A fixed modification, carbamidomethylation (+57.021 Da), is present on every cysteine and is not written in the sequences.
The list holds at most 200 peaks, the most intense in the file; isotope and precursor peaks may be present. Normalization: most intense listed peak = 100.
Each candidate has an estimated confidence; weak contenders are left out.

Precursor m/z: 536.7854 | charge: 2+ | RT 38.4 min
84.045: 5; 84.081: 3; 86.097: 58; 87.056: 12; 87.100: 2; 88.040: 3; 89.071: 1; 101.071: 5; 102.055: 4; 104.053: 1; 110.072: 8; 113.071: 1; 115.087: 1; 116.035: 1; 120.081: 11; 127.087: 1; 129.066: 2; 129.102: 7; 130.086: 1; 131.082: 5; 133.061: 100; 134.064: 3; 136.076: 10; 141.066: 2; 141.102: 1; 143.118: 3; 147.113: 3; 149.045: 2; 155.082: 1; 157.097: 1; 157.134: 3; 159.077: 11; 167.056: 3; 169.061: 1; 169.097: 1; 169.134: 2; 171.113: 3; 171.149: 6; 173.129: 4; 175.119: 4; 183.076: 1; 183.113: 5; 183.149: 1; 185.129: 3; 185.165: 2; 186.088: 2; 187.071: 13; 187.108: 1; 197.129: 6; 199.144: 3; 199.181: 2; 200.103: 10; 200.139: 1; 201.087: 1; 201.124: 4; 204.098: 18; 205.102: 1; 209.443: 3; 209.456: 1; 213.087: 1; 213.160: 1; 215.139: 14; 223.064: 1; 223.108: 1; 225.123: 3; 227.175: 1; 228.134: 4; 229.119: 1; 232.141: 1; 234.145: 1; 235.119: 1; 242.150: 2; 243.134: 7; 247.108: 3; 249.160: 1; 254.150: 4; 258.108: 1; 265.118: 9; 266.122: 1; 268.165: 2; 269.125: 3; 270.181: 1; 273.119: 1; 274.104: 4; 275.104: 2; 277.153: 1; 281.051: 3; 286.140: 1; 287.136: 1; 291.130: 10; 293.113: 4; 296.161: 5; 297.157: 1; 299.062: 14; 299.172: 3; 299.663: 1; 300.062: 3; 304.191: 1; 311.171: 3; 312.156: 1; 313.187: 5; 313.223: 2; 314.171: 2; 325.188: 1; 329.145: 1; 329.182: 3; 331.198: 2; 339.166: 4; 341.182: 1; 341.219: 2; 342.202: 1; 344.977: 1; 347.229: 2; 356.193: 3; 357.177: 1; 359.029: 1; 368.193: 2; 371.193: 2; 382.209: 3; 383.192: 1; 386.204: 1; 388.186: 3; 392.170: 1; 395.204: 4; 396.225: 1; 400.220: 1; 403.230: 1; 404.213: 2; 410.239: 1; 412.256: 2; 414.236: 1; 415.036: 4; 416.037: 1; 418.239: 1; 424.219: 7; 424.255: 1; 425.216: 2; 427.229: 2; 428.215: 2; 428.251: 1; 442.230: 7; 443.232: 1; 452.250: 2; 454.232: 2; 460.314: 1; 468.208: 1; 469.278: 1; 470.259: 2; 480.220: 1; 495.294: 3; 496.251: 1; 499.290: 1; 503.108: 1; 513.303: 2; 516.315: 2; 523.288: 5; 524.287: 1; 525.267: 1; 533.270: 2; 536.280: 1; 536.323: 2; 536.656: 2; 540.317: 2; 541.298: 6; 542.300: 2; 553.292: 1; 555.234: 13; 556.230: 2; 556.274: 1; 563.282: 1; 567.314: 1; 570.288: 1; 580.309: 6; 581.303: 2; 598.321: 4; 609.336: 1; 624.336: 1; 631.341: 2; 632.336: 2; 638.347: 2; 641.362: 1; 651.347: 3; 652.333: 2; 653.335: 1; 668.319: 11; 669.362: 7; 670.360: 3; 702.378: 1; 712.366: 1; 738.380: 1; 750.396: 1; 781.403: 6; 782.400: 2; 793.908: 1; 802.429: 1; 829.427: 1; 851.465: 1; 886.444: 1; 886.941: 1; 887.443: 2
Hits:
1. IAEQVQQEK - fairly confident
Elemental formula: C45H77N13O17; Error: +0.2 ppm; Organism: Cupriavidus necator; Order not shown by the fragments: I1-A2, Q7-E8
Annotated peaks: 147.113 -> y1, 404.213 -> y3, 631.341 -> y5, 185.129 -> b2, 314.171 -> b3, 442.230 -> b4, 541.298 -> b5, 669.362 -> b6, 129.102 -> y1-H2O, 130.086 -> y1-NH3, 386.204 -> y3-H2O, 296.161 -> b3-H2O, 424.219 -> b4-H2O, 523.288 -> b5-H2O, 651.347 -> b6-H2O, 652.333 -> b6-NH3, 157.134 -> a2, 414.236 -> a4, 513.303 -> a5, 641.362 -> a6, 84.045 -> imm E-H2O, 84.081 -> imm K-NH3, 86.097 -> imm L/I, 101.071 -> imm Q, 102.055 -> imm E, 87.100 -> imm L/I M+1, 443.232 -> b4 M+1, 524.287 -> b5-H2O M+1, 542.300 -> b5 M+1, 653.335 -> b6-NH3 M+1, 670.360 -> b6 M+1

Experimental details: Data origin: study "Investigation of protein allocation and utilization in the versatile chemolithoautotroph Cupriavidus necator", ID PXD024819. Sample: Cupriavidus necator H16. The protein sample was treated with trypsin for digestion. Data were collected with HCD fragmentation on Q Exactive HF.